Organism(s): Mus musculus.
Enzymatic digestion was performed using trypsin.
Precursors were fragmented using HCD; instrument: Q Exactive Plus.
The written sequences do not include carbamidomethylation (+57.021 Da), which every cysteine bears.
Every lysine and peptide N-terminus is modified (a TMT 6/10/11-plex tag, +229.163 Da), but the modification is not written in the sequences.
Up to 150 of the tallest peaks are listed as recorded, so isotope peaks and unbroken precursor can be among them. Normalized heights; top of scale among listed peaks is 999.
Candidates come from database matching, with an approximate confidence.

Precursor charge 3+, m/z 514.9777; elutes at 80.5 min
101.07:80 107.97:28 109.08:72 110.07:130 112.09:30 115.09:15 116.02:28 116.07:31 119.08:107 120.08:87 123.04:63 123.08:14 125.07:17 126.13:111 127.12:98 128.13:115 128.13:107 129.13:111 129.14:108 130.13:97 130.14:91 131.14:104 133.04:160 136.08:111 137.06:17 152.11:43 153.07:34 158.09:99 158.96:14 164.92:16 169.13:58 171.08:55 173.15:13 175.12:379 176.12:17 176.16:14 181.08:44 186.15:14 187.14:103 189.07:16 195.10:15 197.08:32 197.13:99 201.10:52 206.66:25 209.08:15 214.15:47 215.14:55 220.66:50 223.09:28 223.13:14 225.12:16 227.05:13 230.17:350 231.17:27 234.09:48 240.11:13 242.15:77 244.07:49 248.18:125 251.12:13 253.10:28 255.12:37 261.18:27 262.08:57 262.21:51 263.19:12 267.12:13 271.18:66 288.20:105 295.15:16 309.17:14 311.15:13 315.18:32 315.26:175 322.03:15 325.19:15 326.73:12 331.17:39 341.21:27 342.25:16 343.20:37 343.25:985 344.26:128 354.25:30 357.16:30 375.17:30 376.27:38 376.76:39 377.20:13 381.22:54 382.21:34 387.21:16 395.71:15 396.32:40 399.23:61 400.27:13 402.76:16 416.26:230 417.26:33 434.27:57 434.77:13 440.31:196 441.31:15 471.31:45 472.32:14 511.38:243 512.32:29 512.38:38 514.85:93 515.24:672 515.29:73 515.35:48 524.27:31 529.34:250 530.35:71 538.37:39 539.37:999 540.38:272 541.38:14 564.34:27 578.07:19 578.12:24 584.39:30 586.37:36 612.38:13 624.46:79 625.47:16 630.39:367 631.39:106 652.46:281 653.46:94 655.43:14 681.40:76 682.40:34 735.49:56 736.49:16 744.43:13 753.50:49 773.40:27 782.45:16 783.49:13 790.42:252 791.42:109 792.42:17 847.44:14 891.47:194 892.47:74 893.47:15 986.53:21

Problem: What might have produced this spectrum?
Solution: LPVLTCTLQLR
Confidence in the match: 99%

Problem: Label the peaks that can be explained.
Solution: y1 (175.12), y2 (288.20), y3 (416.26), y4 (529.34), y5 (630.39), y6 (790.42), y6 2+ (395.71), y7 (891.47), b1 (343.25), b2 (440.31), b3 (539.37), b4 (652.46), b5 (753.50), y1-NH3 (158.09), y2-NH3 (271.18), y3-NH3 (399.23), y4-NH3 (512.32), y5-H2O (612.38), y6-NH3 (773.40), b5-H2O (735.49), a1 (315.26), a3 (511.38), a4 (624.46), int(PV-CO) (169.13), int(LT-CO) (187.14), int(PV) (197.13), int(LQ-CO) (214.15), int(LT) (215.14), int(TC-CO) (234.09), int(LQ) (242.15), int(TC-H2O) (244.07), int(TC) (262.08), int(TLQ-H2O) (325.19), int(TLQ) (343.20), int(LTC-H2O) (357.16), int(LTC) (375.17), immonium Q (101.07), immonium R-NH3 (112.09), immonium C(cam) (133.04), whole tag (230.17), tag reporter (126.13), tag reporter (127.12), tag reporter (128.13), tag reporter (128.13), tag reporter (129.13), tag reporter (129.14), tag reporter (130.13), tag reporter (130.14), tag reporter (131.14), y1 M+1 (176.12), whole tag M+1 (231.17), b1 M+1 (344.26), y3 M+1 (417.26), b2 M+1 (441.31), a3 M+1 (512.38), y4 M+1 (530.35), b3 M+1 (540.38), b3 M+2 (541.38), a4 M+1 (625.47), y5 M+1 (631.39), b4 M+1 (653.46), b5-H2O M+1 (736.49), y6 M+1 (791.42), y6 M+2 (792.42), y7 M+1 (892.47), y7 M+2 (893.47)

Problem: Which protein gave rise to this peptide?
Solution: Pyridoxal-dependent decarboxylase domain-containing protein 1 (Pdxdc1, Q99K01), residues 486 to 496.

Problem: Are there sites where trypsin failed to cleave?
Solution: No missed cleavages.

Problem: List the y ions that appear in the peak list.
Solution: y1, y2, y3, y4, y5, y6 and y7.

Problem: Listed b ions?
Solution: b1, b2, b3, b4 and b5.